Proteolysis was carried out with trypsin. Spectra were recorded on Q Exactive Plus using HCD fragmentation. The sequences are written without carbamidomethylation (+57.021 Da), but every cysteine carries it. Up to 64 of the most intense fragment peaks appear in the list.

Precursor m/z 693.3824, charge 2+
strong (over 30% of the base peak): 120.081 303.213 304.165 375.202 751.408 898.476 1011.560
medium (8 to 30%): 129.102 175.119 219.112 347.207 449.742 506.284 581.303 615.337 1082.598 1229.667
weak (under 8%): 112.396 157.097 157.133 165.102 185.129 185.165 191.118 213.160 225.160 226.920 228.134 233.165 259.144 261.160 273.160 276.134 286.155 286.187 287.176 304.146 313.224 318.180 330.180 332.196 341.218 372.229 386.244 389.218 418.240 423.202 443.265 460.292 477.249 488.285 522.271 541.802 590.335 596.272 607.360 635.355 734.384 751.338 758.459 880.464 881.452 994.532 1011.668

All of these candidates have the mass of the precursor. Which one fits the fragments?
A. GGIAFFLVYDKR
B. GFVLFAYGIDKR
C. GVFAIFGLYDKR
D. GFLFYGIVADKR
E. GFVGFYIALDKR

C: GVFAIFGLYDKR. b and y ions matched to peaks: 5 for A, 8 for B, 18 for C, 5 for D and 6 for E.

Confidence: 0.99
Assigned peaks:
- y1, 175.119
- y2, 303.213
- y3, 418.240
- y4, 581.303
- y6, 751.408
- y7, 898.476
- y7²⁺, 449.742
- y8, 1011.560
- y8²⁺, 506.284
- y9, 1082.598
- y9²⁺, 541.802
- y10, 1229.667
- y10²⁺, 615.337
- b2, 157.097
- b3, 304.165
- b4, 375.202
- b5, 488.285
- b6, 635.355
- y2-NH3, 286.187
- y6-NH3, 734.384
- y7-H2O, 880.464
- y7-NH3, 881.452
- y8-NH3, 994.532
- b3-H2O, 286.155
- a2, 129.102
- a4, 347.207
- a5, 460.292
- a6, 607.360
- AI-CO internal, 157.133
- AI internal, 185.129
- FA-CO internal, 191.118
- FA internal, 219.112
- IF-CO internal, 233.165
- IF internal, 261.160
- VFA internal, 318.180
- FAI internal, 332.196
- AIFG internal, 389.218
- Imm-F, 120.081